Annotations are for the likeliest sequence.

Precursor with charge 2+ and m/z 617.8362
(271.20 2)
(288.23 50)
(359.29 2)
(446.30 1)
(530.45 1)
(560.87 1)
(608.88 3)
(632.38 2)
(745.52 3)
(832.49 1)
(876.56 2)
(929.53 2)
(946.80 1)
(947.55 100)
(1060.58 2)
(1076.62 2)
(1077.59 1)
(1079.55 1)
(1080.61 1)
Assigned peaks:
y2-NH3: 271.20
y2: 288.23
b1: 359.29
b2: 446.30
parent-H2O++: 608.88
b3: 632.38
b4: 745.52
b5: 832.49
y7: 876.56
b6-H2O: 929.53
b6: 947.55
b7: 1060.58
Sequence: (tmt)-ESWISDIR [99%]
Elemental formula: C52[13C]4H88N13[15N]O17; Error: +1.8 ppm; Explained intensity: 95%; Bonds covered: 7 of 7; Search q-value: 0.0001; Observed mass: 1233.658 Da; Order taken from the database: none

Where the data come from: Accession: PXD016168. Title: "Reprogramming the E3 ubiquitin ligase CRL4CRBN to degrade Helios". The sample was obtained from Homo sapiens. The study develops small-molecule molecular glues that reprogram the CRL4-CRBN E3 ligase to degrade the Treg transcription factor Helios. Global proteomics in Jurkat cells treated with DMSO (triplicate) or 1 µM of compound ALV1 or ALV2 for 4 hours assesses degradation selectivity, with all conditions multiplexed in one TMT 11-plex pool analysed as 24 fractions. Conditions of this sample: run type: fraction series; strain: Jurkat; material: cells; health: T-cell acute lymphoblastic leukemia cell line; time: 4 hours; tmt channels: vehicle (DMSO) x3, ALV1 1 µM, ALV2 1 µM; fraction: 11. Proteolysis: trypsin. Run on Orbitrap Fusion Lumos, fragmented with CID. Low-resolution MS/MS; allow 0.5 m/z on fragment masses.